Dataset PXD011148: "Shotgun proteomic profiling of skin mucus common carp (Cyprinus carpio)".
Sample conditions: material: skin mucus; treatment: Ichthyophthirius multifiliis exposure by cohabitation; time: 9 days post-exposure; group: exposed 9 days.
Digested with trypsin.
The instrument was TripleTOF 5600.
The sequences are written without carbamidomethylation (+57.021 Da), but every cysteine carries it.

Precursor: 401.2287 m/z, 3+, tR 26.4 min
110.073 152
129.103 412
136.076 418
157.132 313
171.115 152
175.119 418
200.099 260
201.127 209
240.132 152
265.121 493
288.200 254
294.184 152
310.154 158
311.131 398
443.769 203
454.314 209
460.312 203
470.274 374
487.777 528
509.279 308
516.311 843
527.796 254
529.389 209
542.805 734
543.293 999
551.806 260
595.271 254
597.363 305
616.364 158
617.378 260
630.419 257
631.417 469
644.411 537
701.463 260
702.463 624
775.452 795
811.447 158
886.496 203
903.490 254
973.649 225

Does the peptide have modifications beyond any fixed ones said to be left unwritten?
No modifications to list.

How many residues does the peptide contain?
10 residues.

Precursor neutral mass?
Multiplying (m/z − 1.00728) by 3 gives a neutral mass of 1200.664 Da.

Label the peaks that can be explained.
{"175.119": "y1 +R", "288.200": "y2 +L", "516.311": "y4 +DL", "644.411": "y5 +K", "775.452": "y6 +M", "487.777": "y8^2 +AQ", "551.806": "y9^2 +Q", "542.805": "y9-H2O^2", "543.293": "y9-NH3^2"}

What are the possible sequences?
#1 VQAQMKDLLR (0.99)

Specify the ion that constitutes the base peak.
m/z 543.293 represents y9-NH3^2, namely the last 9 residues (QAQMKDLLR), charge 2+ after loss of ammonia.

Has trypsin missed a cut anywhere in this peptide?
1, after K6.